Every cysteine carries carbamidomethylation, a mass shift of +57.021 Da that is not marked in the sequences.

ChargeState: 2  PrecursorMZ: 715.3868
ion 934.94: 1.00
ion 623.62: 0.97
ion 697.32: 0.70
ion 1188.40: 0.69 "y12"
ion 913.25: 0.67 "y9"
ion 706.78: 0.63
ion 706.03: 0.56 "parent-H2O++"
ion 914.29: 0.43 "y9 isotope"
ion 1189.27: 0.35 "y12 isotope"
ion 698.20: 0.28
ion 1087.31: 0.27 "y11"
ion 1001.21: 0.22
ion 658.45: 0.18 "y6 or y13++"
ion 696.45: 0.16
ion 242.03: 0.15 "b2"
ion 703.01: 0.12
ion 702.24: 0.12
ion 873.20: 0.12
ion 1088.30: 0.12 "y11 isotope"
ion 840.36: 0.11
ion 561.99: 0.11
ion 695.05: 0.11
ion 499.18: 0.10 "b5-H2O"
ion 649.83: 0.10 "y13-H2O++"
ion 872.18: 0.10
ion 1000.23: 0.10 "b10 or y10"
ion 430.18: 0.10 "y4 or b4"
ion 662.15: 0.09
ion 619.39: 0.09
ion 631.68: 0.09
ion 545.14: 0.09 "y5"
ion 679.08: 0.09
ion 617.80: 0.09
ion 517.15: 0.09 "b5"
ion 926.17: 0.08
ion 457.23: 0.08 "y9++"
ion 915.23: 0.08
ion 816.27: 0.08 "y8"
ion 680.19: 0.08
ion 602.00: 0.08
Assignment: IQTSSPSAIDGVVR
Probability correct: 99%
Calculated mass: 1428.7573 Da | Mass error: +1.3 ppm | Intensity explained: 43% | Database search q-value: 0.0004 | Source protein: Serine hydrolase domain-containing protein (KP509_03G007300, A0A8T2UZV2) | Residues: 213-226 | Neutral mass: 1428.759 Da | Order not fixed by the main ion series: I1-Q2, S7-I9, D10-R14

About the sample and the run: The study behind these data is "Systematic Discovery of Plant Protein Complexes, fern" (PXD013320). The sample material stems from Ceratopteris richardii. Experimental condition: run type: fraction series; material: frond extract; extract: native extract, size exclusion chromatography. The protease here was trypsin. Spectra were acquired on Orbitrap Fusion. Fragments were measured at unit resolution, so match them within 0.5 m/z.